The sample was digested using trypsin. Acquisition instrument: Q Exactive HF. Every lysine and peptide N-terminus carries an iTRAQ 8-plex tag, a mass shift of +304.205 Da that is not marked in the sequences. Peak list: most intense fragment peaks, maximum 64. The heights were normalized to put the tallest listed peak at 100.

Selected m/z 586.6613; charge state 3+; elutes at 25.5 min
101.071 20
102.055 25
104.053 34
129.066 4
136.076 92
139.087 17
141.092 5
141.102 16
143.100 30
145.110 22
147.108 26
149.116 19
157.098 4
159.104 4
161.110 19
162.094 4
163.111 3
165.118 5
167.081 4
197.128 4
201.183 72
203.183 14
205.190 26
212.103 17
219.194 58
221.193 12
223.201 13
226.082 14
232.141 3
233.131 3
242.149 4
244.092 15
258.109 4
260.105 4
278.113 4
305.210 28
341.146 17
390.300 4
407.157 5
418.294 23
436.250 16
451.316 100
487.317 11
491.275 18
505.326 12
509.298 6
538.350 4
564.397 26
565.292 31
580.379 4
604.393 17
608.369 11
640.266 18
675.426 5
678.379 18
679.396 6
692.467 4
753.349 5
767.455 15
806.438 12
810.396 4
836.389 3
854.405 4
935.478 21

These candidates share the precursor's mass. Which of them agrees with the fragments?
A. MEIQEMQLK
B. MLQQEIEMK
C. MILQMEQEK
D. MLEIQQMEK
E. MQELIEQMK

Best fit: A
Matched b and y ions per candidate: 8 for A, 2 for B, 2 for C, 3 for D and 3 for E.

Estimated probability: 0.99
Assigned peaks: 451.316 -> y1; 104.053 -> Imm-M; 565.292 -> b2; 305.210 -> cleaved tag; 564.397 -> y2; 102.055 -> Imm-E; 935.478 -> b5; 101.071 -> Imm-Q; 678.379 -> b3; 436.250 -> b1; 806.438 -> b4; 675.426 -> y3-NH3; 692.467 -> y3